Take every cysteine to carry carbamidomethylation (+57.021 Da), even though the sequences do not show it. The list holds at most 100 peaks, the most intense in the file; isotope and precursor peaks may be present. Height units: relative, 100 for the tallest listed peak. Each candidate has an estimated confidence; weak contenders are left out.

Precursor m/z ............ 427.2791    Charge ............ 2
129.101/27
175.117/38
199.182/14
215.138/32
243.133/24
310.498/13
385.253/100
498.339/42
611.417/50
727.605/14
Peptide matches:
1. ELLLPLR (strong, 90%)
Monoisotopic mass: 852.5433 Da | Error: +0.4 ppm | Bonds covered: 4 of 6 | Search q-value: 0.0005 | Neutral mass: 852.544 Da
Explained peaks:
- 385.253: y3
- 611.417: y5
- 498.339: y4
- 175.117: y1
- 215.138: a2
- 243.133: b2

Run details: The peptides come from proteins digested with trypsin. Spectra from Orbitrap Exploris 480, fragmentation method HCD.